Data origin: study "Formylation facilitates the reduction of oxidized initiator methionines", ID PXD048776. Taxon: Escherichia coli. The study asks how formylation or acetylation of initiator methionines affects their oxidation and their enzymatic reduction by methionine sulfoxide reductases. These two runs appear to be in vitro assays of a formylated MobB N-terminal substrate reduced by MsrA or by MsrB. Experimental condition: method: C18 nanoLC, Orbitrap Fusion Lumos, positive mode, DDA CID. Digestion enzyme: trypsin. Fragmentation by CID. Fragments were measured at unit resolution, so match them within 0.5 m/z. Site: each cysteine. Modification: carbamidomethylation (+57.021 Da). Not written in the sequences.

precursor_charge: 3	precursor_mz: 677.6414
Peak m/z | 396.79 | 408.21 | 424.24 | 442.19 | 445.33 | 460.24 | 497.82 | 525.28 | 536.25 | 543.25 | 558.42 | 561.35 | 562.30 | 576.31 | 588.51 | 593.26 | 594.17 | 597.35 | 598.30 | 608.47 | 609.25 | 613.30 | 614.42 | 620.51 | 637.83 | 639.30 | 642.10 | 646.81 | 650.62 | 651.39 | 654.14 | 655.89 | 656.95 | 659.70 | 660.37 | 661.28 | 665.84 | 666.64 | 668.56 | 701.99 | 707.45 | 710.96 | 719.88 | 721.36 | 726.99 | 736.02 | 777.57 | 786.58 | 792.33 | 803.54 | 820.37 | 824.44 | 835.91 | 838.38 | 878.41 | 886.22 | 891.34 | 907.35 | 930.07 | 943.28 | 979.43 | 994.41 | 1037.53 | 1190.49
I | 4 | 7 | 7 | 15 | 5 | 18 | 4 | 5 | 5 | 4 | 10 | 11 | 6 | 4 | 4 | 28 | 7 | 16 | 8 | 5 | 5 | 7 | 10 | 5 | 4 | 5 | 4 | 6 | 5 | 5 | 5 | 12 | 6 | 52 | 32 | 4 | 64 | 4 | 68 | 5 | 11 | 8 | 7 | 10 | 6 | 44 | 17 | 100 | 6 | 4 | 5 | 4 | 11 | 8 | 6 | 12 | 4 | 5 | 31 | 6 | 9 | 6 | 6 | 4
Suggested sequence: (+42.01)-MSFNAKDM(+15.99)TQGGQIASMR
How sure: 0.50
Next best: (+42.01)-MSFNAKDMTQGGQIASM(+15.99)R, 0.40
Protein match: Coupling protein TraD (traD, P09130)
Organism: Escherichia coli
Peak assignments for the first candidate:
mz,ion
408.21,b3
593.26,b5
594.17,b5 M+1
655.89,y12 2+
719.88,y13 2+
721.36,b6
886.22,y16 2+